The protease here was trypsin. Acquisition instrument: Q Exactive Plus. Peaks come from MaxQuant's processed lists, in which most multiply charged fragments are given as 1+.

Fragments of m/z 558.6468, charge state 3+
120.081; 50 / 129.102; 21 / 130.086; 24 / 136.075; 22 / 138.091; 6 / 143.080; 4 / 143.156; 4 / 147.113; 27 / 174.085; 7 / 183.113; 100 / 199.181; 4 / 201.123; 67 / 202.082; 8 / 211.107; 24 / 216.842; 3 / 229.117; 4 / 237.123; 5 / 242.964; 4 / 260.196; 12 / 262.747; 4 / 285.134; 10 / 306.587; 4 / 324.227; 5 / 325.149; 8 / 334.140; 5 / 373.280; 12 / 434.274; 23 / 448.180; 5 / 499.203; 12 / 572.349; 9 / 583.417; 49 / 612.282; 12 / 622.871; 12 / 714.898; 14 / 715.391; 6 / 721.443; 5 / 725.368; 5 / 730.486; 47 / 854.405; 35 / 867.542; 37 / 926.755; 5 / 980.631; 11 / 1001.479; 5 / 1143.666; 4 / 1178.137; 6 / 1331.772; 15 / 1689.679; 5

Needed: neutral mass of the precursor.
The expression (m/z − 1.00728) × 3 evaluates to 1672.919 Da.

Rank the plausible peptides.
EVNSTYIHFPLLLK (confidence 99%)

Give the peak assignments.
imm. F = 120.081 | y1-H2O = 129.102 | y1-NH3 = 130.086 | imm. Y = 136.075 | y1 = 147.113 | NS-CO internal = 174.085 | a2 = 201.123 | NS internal = 202.082 | b2-H2O = 211.107 | b2 = 229.117 | y2 = 260.196 | HF internal = 285.134 | PLL internal = 324.227 | b3-H2O = 325.149 | y3 = 373.280 | y7^2 = 434.274 | y9^2 = 572.349 | y5 = 583.417 | y10^2 = 622.871 | y12-NH3^2 = 714.898 | y6 = 730.486 | y7 = 867.542 | y8 = 980.631 | y11 = 1331.772

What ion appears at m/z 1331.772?
It is y11 at m/z 1331.772: the last 11 residues (STYIHFPLLLK), charge 1+.

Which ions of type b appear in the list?
b2.